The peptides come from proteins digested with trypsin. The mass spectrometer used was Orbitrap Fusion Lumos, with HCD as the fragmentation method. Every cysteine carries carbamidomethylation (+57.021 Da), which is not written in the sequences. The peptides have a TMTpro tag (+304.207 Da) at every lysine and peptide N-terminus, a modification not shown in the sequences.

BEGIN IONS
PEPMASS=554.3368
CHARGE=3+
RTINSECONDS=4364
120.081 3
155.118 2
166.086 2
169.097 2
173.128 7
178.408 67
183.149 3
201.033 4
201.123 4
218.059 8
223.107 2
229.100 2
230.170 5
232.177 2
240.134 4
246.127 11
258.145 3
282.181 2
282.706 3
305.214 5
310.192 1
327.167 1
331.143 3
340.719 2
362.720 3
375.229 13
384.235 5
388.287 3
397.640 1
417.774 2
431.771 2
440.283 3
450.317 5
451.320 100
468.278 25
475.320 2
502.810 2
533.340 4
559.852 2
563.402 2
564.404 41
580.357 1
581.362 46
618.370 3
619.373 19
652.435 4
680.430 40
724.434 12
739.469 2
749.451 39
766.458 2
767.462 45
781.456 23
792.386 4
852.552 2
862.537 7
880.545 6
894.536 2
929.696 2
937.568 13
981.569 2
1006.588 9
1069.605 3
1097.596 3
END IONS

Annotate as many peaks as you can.
451.320: y1
564.404: y2
282.706: y2++
724.434: y3
362.720: y3++
781.456: y4
894.536: y5
981.569: y6
468.278: b1
581.362: b2
680.430: b3
767.462: b4
880.545: b5
937.568: b6
1097.596: b7
749.451: b4-H2O
862.537: b5-H2O
440.283: a1
652.435: a3
739.469: a4
852.552: a5
1069.605: a7
173.128: int. SL-CO
201.123: int. SL
218.059: int. GC
240.134: int. SLG-H2O
258.145: int. SLG
331.143: int. LGC
305.214: tag ion

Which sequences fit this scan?
YLVSLGCIK, confident

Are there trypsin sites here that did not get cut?
Missed sites: 0.